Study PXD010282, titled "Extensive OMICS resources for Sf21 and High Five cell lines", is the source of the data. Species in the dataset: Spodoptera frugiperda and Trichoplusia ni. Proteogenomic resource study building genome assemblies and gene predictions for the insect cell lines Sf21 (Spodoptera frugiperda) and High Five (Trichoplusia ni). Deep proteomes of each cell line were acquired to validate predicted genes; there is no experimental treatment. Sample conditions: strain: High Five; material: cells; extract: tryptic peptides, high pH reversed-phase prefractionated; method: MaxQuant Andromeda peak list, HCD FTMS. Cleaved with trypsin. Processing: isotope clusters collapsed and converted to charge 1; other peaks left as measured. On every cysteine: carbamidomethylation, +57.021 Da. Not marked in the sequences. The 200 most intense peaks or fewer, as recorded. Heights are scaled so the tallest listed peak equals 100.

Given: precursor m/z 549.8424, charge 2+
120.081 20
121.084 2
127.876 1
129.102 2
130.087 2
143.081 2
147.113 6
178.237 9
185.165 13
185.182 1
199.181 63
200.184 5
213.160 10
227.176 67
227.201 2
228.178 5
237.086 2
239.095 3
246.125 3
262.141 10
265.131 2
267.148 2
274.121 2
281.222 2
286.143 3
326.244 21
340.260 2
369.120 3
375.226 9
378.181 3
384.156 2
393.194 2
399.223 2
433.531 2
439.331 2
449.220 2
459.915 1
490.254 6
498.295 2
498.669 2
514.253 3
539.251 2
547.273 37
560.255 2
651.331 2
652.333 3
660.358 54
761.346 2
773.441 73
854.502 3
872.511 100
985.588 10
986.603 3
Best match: LLVLLGDLDK
Assignment confidence: 99%
PTMs: none
Molecular formula: C51H91N11O15
Mass error: +0.6 ppm
Share of listed intensity explained: 85%
Bonds covered: 9 of 9
Neutral mass: 1097.670 Da
Ions assigned: y8 872.511, y7 773.441, b2 227.176, a2 199.181, y6 660.358, y5 547.273, b3 326.244, internal LV-CO 185.165, y9 985.588, internal LV 213.160, y2 262.141, y3 375.226, y1 147.113, y4 490.254, b2 iso1 228.178, a2 iso1 200.184, internal LGD 286.143, y8-H2O 854.502, b4 439.331, internal LLGD 399.223, y1-NH3 130.087, y1-H2O 129.102